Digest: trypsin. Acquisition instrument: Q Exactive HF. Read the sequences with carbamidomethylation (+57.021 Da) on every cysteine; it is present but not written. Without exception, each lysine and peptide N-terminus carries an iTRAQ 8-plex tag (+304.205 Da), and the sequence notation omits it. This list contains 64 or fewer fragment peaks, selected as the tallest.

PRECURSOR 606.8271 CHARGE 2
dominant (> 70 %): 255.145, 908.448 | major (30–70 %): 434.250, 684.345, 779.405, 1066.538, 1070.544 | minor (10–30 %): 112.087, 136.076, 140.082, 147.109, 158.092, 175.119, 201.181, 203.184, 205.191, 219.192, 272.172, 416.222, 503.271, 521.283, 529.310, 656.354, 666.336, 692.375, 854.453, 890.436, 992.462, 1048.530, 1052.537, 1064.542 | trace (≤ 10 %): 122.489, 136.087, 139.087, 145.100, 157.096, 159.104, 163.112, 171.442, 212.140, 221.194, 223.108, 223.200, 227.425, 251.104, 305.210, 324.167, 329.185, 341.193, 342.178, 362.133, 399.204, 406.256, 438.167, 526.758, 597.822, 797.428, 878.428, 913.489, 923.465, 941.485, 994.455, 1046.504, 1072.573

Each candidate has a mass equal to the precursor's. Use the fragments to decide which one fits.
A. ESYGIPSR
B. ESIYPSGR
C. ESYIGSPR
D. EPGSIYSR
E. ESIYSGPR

Answer: C, ESYIGSPR.

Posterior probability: 99%
Fragment ions: 112.087 immonium R-NH3, 136.076 immonium Y, 158.092 y1-NH3, 175.119 y1, 255.145 y2-NH3, 272.172 y2, 305.210 tag ion, 341.193 y3-H2O, 342.178 y3-NH3, 399.204 y4-NH3, 406.256 a1, 416.222 y4, 434.250 b1, 503.271 b2-H2O, 521.283 b2, 529.310 y5, 597.822 p-H2O(2+), 656.354 a3, 666.336 b3-H2O, 684.345 b3, 692.375 y6, 779.405 y7, 797.428 b4, 854.453 b5, 913.489 a6, 923.465 b6-H2O, 941.485 b6